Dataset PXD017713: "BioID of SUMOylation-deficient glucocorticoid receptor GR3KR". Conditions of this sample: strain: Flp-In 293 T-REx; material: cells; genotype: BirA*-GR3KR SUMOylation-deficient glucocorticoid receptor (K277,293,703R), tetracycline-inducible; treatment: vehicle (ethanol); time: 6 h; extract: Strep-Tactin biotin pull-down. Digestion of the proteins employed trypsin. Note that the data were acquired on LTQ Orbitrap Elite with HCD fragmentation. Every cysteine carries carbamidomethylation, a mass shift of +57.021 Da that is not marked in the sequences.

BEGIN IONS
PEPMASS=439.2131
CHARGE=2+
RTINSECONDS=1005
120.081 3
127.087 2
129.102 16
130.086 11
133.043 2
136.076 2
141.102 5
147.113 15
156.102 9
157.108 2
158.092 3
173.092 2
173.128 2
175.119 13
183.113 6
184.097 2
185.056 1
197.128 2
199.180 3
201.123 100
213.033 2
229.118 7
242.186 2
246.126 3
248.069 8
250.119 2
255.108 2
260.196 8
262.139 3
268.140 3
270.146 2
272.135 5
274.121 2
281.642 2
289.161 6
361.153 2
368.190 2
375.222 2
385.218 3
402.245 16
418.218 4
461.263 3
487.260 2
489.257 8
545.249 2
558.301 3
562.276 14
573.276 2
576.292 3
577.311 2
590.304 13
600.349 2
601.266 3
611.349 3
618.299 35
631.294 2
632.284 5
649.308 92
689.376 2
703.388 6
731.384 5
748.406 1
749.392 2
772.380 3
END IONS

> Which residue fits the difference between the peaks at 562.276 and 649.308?
The gap is 87.032, which matches serine (S), residue mass 87.032.

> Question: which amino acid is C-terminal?
That is arginine (R).

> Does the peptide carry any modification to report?
Modifications to report: none.

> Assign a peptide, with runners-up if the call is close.
DISCLNR
Est. probability: 99%

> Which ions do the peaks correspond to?
  133.043 immonium C(cam)
  157.108 y1-H2O
  158.092 y1-NH3
  175.119 y1
  201.123 a2
  229.118 b2
  246.126 internal-CL-CO
  248.069 internal-SC
  272.135 y2-NH3
  274.121 internal-CL
  281.642 y4 2+
  289.161 y2
  361.153 internal-ISC
  385.218 y3-NH3
  402.245 y3
  545.249 y4-NH3
  562.276 y4
  631.294 y5-H2O
  632.284 y5-NH3
  649.308 y5
Probably mixed in: RNFAELK/2 at m/z 439.25, with y1 147.113, y2 260.196, b3 418.218, b4 489.257, b5 618.299, b6 731.384